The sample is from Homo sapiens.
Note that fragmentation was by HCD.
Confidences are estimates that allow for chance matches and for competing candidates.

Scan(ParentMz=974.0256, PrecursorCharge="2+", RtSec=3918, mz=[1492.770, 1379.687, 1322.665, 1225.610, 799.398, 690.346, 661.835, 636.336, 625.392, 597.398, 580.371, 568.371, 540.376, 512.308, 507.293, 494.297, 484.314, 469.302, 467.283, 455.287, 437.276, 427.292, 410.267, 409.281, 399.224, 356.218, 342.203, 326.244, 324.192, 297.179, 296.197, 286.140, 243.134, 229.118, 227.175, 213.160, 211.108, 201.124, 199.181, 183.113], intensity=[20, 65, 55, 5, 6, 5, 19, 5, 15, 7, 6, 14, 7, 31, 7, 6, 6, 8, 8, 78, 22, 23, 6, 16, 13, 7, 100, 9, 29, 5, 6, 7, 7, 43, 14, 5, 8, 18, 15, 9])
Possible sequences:
1) EVLIIGPPDTLYEGGVFK [0.99]
Mods: none | Formula: C92H143N19O27 | Theoretical neutral mass: 1946.0401 Da | Precursor error: -1.8 ppm | Explained intensity: 81% | Backbone bonds with an ion: 9 of 17 | Organism: Homo sapiens | Measured neutral mass: 1946.037 Da
Peaks accounted for:
- 507.29: y5
- 636.34: y6
- 799.40: y7
- 1225.61: y11
- 1322.67: y12
- 661.84: y12 2+
- 1379.69: y13
- 690.35: y13 2+
- 1492.77: y14
- 229.12: b2
- 342.20: b3
- 455.29: b4
- 568.37: b5
- 625.39: b6
- 211.11: b2-H2O
- 324.19: b3-H2O
- 437.28: b4-H2O
- 201.12: a2
- 427.29: a4
- 540.38: a5
- 597.40: a6
- 199.18: int LI-CO
- 213.16: int VL
- 227.18: int LI
- 326.24: int VLI